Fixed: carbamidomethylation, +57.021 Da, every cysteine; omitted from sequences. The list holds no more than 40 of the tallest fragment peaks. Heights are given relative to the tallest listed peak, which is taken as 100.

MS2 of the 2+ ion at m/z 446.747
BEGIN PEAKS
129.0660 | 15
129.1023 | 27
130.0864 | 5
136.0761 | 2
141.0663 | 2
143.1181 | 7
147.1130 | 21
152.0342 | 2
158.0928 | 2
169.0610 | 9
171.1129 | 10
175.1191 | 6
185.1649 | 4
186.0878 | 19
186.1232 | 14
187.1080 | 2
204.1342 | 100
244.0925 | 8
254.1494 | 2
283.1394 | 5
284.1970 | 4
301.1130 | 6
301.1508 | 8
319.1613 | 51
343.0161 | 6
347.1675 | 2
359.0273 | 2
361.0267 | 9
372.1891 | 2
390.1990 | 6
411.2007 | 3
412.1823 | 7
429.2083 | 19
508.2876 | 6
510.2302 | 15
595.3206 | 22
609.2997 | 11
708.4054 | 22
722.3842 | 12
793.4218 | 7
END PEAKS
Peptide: VALVYGDR
Est. probability: 0.99
PTMs: none; Calculated mass: 891.4814 Da; Matched intensity: 16%; Bonds covered: 6 of 7; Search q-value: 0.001; From protein: Carboxypeptidase (AO090701000220, Q2U908); Residues: 451-458; Precursor neutral mass: 891.479 Da
Fragment assignments:
- y4, 510.2302
- y6, 722.3842
- y5, 609.2997
- b2, 171.1129
- a2, 143.1181
- y7, 793.4218
- y1, 175.1191
- b3, 284.1970
- y3, 347.1675
- y1-NH3, 158.0928
- imm Y, 136.0761

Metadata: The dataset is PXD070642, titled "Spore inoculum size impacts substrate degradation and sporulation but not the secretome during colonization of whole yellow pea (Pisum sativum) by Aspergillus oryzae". Species in the dataset: Lathyrus oleraceus and Aspergillus oryzae RIB40. The sample: material: aqueous extract of colonized pea; time: 7 days; medium: whole yellow pea (solid-state fermentation). The proteins were cleaved with trypsin. Spectra were acquired on Orbitrap Exploris 480.